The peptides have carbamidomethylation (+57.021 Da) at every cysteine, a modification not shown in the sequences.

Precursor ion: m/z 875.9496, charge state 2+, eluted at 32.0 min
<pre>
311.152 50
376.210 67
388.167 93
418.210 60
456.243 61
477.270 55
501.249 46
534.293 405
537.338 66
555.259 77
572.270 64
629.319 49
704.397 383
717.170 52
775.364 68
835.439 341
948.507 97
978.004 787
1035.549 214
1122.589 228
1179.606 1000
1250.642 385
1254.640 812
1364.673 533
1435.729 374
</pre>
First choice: AIMANAGSSLMGIGTATGK, probability 99%
Cleavages seen: 11 of 18
Peaks accounted for: [(388.167, "int MANA"), (477.270, "y5"), (501.249, "b5"), (534.293, "y6"), (555.259, "b6-NH3"), (629.319, "b7"), (704.397, "y8"), (775.364, "y17-NH3^2+"), (835.439, "y9"), (948.507, "y10"), (1035.549, "y11"), (1122.589, "y12"), (1179.606, "y13"), (1250.642, "y14"), (1364.673, "y15"), (1435.729, "y16")]

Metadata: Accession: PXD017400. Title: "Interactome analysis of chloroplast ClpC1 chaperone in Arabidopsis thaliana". Species: Arabidopsis thaliana. Proteins were subjected to digestion with trypsin. The instrument used was Q Exactive.